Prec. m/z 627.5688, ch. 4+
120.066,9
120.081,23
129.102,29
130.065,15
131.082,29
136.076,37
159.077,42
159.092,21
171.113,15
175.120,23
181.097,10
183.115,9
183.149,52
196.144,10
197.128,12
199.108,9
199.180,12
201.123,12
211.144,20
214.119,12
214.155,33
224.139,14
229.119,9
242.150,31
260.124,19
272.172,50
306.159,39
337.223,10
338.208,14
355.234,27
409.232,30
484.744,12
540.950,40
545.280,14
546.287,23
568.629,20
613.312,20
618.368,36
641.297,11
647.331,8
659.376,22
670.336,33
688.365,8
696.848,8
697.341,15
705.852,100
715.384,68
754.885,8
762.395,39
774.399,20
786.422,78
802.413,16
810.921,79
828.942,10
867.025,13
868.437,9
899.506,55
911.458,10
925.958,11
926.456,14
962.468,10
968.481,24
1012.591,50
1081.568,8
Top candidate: LDSVNKDLNSQLEYLRTPDMR [90%]
Modified residues: none; Chemical formula: C106H175N31O37S; Monoisotopic mass: 2506.2486 Da; Bond coverage: 7 of 20; Protein: Structural maintenance of chromosomes flexible hinge domain-containing protein 1 (SMCHD1, A6NHR9); Organism: Homo sapiens; Observed mass: 2506.246 Da; Order not shown by the fragments: L1-D2, S3-K6, L8-N9, S10-Q11, L12-D19
Annotated peaks:
Imm-Y: 136.076
y1: 175.120
a2: 201.123
b2: 229.119
y2: 306.159
y10++: 647.331
y12++: 754.885
y14++: 868.437
y15++: 925.958
y15++ M+1: 926.456
Likely co-fragmented peptide: QLLLQLNQQR (2+), giving b2 242.150, b3 355.234, y4 545.280, y6 786.422, y7 899.506, y8 1012.591

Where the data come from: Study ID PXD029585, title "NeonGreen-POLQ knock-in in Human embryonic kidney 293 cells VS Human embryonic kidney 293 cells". Taxonomy: Homo sapiens. Sample conditions: strain: HEK-293T; material: nuclear extract; extract: mNeonGreen-Trap immunoprecipitation. Protease for the digest: trypsin. How were the spectra acquired? On Orbitrap Exploris 480, using HCD.